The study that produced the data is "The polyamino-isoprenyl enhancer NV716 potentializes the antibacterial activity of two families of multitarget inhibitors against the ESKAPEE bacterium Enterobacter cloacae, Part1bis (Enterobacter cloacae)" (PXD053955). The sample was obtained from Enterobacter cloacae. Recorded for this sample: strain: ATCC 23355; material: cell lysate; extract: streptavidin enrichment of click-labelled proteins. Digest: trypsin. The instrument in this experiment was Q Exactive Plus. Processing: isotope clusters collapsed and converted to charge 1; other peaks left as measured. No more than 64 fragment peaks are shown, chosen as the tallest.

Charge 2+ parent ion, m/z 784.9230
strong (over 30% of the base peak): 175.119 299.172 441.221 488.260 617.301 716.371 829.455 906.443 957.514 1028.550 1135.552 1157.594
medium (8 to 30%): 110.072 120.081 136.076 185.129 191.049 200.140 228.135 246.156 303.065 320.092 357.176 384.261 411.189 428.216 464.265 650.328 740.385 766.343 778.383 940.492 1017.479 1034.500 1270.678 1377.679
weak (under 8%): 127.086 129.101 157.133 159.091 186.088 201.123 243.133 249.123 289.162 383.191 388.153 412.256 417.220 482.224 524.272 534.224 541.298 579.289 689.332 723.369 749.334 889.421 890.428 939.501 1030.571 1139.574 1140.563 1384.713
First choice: IANLEAQLVEAQNR
Conf.: secure
Formula: C66H113N21O23
Monoisotopic mass: 1567.8318 Da
Precursor mass error: -0.2 ppm
Bond coverage: 12 of 13
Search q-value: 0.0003
From protein: Protein GrpE (grpE, A0AB37VCT9)
Organism: Enterobacter cloacae
Measured neutral mass: 1567.831 Da
Stretches of unproven order: I1-A2
Ion assignments:
- 157.13: a2
- 175.12: y1
- 185.13: b2
- 186.09: AN internal
- 200.14: NL-CO internal
- 228.14: NL internal
- 243.13: LE internal
- 289.16: y2
- 299.17: b3
- 357.18: NLE internal
- 384.26: a4
- 412.26: b4
- 417.22: y3
- 428.22: ANLE internal
- 488.26: y4
- 524.27: b5-NH3
- 541.30: b5
- 617.30: y5
- 716.37: y6
- 723.37: b7-NH3
- 829.46: y7
- 939.50: y8-H2O
- 940.49: y8-NH3
- 957.51: y8
- 1028.55: y9
- 1139.57: y10-H2O
- 1140.56: y10-NH3
- 1157.59: y10
- 1270.68: y11
- 1384.71: y12